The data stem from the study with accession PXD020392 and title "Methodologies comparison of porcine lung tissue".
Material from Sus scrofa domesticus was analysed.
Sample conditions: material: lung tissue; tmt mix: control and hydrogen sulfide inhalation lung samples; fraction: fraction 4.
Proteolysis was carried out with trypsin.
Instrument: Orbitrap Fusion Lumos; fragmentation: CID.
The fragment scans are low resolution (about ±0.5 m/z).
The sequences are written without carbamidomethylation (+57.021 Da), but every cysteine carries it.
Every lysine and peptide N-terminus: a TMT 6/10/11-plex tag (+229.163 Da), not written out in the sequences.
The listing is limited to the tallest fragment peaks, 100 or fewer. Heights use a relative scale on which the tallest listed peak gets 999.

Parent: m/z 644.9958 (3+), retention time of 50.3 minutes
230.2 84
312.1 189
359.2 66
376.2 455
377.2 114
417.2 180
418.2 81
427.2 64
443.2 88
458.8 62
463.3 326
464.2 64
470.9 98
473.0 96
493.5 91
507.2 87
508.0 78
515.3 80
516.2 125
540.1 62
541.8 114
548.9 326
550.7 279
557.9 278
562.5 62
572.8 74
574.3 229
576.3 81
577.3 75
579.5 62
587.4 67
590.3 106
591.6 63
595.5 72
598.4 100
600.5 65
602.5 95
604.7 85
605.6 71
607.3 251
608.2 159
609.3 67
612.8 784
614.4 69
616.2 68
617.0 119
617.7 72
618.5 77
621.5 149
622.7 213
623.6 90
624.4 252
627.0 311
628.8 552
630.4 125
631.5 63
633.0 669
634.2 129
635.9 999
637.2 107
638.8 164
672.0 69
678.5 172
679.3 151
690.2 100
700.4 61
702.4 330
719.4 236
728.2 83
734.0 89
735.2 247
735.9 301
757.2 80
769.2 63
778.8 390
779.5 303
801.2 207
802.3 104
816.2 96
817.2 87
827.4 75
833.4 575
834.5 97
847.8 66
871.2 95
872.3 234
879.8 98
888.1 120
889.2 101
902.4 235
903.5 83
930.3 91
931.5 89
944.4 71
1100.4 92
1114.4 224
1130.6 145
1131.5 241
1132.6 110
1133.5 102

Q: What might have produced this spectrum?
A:
1. NVFENPTTVQFDHR	very strong, 99%

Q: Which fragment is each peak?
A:
y2 312.1
y3 427.2
b7²⁺ 516.2
y9²⁺ 550.7
b8-H2O²⁺ 557.9
y4 574.3
b3 590.3
y5 702.4
b4 719.4
y6 801.2
y6 isotope 802.3
b5 833.4
b5 isotope 834.5
y7 902.4
y7 isotope 903.5
y9 1100.4

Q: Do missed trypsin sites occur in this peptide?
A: No site was missed.